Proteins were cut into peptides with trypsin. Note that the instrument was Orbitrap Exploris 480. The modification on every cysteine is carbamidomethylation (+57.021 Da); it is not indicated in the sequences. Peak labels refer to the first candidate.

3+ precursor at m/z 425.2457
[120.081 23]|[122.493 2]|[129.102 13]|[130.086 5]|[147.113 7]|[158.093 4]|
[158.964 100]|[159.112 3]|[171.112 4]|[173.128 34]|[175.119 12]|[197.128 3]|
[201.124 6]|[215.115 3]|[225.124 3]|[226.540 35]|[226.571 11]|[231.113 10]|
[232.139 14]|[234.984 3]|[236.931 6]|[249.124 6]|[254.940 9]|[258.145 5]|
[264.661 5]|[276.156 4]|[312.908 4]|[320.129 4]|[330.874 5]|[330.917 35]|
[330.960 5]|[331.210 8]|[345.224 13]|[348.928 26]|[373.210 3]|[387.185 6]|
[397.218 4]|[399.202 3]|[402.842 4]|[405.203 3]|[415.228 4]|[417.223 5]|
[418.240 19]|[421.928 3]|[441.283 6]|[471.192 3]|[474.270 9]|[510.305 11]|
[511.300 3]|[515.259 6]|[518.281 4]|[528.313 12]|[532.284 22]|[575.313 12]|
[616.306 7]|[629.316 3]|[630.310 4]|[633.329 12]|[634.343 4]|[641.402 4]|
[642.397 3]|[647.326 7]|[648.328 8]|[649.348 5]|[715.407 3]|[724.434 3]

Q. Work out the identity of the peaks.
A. 175.119 is y1+ +R; 232.139 is y2+ +G; 331.210 is y3+ +V; 418.240 is y4+ +S; 532.284 is y5+ +N; 633.329 is y6+ +T; 417.223 is y8++ +SI; 441.283 is b4+; 528.313 is b5+ +S; 264.661 is b5++; 641.402 is b6+ +I; 158.093 is y1-NH3+; 215.115 is y2-NH3+; 515.259 is y5-NH3+; 616.306 is y6-NH3+; 510.305 is b5-H2O+; 724.434 is b7-H2O+

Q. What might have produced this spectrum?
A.
- KAQISITNSVGR | 0.99

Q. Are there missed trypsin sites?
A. Missed cleavage count: 1; located after K1.

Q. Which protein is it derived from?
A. non-chaperonin molecular chaperone ATPase (DAEQUDRAFT_814278, A0A165MC21, Daedalea quercina), residues 502 to 513 (not unique: other genes encoding it, 1).